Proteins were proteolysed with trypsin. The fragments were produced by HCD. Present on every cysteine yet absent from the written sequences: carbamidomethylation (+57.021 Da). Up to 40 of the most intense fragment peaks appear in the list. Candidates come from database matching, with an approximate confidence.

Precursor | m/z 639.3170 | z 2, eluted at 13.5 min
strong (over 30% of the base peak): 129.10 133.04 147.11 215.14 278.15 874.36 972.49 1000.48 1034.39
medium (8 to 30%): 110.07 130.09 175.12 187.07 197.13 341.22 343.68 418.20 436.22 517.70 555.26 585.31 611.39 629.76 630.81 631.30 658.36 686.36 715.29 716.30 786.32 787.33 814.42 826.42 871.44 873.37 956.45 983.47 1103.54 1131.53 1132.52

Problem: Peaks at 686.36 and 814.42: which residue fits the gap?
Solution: The difference is 128.06, which corresponds to glutamine (Q), residue mass 128.06.

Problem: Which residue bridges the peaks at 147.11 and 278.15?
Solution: gap=131.04; residue=methionine (M); residue mass=131.04

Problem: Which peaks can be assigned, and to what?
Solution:
| m/z | ion |
|---|---|
| 147.11 | y1 |
| 278.15 | y2 |
| 585.31 | b5 |
| 686.36 | b6 |
| 343.68 | b6(2+) |
| 814.42 | b7 |
| 871.44 | b8 |
| 436.22 | b8(2+) |
| 1000.48 | b9 |
| 1131.53 | b10 |
| 129.10 | y1-18 |
| 130.09 | y1-17 |
| 983.47 | b9-17 |
| 658.36 | a6 |
| 972.49 | a9 |
| 630.81 | precursor-17(2+) |
| 187.07 | int. GE |

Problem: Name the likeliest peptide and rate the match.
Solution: RLNSNTQGEMK, 0.99

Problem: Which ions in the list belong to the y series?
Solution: y1 and y2.

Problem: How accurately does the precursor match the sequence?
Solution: Theory gives m/z 639.3170; the error is then 0.0 ppm.

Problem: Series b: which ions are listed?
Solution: b5, b6, b7, b8, b9 and b10.

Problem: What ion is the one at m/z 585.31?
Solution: m/z 585.31 corresponds to b5, i.e. the first 5 residues (RLNSN), charge 1+.